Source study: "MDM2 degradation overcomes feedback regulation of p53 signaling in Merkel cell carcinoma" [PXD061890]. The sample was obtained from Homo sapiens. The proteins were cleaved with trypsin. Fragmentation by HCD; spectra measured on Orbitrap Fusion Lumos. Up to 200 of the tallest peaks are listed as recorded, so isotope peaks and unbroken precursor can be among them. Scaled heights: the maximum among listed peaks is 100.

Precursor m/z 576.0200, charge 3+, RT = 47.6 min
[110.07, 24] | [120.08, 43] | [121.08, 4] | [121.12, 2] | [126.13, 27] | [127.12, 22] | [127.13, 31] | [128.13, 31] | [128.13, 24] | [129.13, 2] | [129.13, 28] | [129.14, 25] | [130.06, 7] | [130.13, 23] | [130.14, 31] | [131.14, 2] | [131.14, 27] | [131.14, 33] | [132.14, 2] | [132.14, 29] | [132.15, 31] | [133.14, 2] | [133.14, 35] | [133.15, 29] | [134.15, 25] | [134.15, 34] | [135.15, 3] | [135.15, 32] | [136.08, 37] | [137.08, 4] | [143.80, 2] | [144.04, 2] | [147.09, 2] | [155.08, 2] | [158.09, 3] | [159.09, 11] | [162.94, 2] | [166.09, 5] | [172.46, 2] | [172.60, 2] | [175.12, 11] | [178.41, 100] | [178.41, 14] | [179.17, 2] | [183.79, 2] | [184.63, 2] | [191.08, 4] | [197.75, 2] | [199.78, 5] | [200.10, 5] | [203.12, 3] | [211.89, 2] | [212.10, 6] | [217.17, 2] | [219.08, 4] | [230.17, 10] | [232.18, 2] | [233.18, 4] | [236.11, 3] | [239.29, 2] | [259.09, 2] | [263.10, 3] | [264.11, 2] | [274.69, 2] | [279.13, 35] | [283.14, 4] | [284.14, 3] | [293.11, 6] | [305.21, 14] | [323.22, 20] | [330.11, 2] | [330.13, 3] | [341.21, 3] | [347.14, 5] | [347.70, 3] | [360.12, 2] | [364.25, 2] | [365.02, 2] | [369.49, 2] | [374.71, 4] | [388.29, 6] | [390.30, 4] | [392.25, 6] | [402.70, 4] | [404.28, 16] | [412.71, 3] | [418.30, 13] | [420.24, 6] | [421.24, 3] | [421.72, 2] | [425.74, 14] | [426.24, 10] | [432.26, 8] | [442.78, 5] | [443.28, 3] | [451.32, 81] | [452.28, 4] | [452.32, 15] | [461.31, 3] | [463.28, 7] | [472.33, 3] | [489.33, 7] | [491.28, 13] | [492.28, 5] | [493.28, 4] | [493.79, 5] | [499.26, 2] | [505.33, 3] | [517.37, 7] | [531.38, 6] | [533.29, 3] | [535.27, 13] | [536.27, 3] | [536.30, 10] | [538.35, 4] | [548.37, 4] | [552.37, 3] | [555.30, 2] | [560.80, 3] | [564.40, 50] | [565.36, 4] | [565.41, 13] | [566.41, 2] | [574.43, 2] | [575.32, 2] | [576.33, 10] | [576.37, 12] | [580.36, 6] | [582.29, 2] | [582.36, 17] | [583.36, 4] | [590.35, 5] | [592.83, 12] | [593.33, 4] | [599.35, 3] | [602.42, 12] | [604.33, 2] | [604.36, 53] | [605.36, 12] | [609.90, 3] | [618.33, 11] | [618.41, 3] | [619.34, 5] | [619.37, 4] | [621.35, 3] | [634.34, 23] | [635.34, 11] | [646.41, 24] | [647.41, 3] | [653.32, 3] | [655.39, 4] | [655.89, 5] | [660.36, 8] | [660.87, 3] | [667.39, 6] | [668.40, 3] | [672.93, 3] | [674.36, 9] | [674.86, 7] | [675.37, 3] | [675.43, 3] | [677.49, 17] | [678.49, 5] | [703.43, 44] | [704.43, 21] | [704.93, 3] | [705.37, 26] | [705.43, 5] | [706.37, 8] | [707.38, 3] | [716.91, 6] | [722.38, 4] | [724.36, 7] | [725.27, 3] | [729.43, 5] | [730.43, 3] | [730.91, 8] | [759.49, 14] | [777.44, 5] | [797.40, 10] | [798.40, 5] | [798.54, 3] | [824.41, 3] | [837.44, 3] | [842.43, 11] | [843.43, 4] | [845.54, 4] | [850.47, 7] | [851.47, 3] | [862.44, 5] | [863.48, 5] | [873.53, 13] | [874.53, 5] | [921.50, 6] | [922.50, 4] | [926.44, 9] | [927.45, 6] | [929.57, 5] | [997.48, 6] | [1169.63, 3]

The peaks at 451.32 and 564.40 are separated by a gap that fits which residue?
Observed 113.08, residue mass 113.08, matched to leucine or isoleucine (L/I).

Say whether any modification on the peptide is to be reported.
Yes. The peptide carries the following: a TMTpro tag on the N-terminus, oxidation on M5 and a TMTpro tag on K10.

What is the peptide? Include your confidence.
[TMTpro]-DALVM[Oxidation]AQILK[TMTpro]
Assignment confidence: very strong, 99%

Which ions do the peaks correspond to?
451.32 y1; 564.40 y2; 677.49 y3; 420.24 b1; 491.28 b2; 604.36 b3; 703.43 b4; 850.47 b5; 921.50 b6; 392.25 a1; 463.28 a2; 675.43 a4; 347.14 internal M[Oxidation]AQ; 305.21 cleaved tag; 126.13 tag reporter; 127.12 tag reporter; 127.13 tag reporter; 128.13 tag reporter; 128.13 tag reporter; 129.13 tag reporter; 129.13 tag reporter; 129.14 tag reporter; 130.13 tag reporter; 130.14 tag reporter; 131.14 tag reporter; 131.14 tag reporter; 131.14 tag reporter; 132.14 tag reporter; 132.14 tag reporter; 132.15 tag reporter; 133.14 tag reporter; 133.14 tag reporter; 133.15 tag reporter; 134.15 tag reporter; 134.15 tag reporter; 135.15 tag reporter; 135.15 tag reporter; 452.32 y1 iso1; 492.28 b2 iso1; 565.41 y2 iso1; 566.41 y2 iso2; 605.36 b3 iso1; 678.49 y3 iso1; 704.43 b4 iso1; 705.43 b4 iso2; 851.47 b5 iso1; 922.50 b6 iso1

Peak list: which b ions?
b1, b2, b3, b4, b5 and b6.

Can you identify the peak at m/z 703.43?
The signal at m/z 703.43 corresponds to b4, namely the first 4 residues (DALV), charge 1+.

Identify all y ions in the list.
y1, y2 and y3.

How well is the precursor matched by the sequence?
Expected m/z 576.0191; deviation +1.5 ppm.